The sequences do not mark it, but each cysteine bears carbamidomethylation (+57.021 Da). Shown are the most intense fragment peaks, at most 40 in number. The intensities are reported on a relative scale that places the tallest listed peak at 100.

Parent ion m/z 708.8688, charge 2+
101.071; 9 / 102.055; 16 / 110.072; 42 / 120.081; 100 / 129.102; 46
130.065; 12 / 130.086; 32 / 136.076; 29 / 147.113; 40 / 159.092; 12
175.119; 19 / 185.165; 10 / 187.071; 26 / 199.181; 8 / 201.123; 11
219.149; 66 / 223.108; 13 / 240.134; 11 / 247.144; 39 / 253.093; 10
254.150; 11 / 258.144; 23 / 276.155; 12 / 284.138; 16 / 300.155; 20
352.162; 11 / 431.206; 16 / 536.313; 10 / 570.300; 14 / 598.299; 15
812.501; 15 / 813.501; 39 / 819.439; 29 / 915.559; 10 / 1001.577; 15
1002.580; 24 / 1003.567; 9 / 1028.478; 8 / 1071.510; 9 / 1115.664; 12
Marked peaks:
147.113,y1 +K
276.155,y2 +E
536.313,y4 +FL
819.439,y6 +PW
247.144,b2 +VF
598.299,b5 +VDH
129.102,y1-H2O
130.086,y1-NH3
258.144,y2-H2O
219.149,a2
570.300,a5
253.093,int DH
284.138,int PW
352.162,int VDH
431.206,int PWF
102.055,imm E
110.072,imm H
120.081,imm F
159.092,imm W
First choice: VFVDHPWFLEK (firm)
PTMs: none
Molecular formula: C71H97N15O16
Theoretical neutral mass: 1415.7238 Da
Precursor mass error: -0.5 ppm
Explained intensity: 63%
Measured neutral mass: 1415.723 Da

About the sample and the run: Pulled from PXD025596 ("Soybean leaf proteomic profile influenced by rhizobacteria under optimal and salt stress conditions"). The origin of the sample is Glycine max. Experimental condition: material: leaf; setting: growth chamber, vermiculite; time: 28 days after planting. Enzyme: trypsin. Which instrument? Q Exactive HF.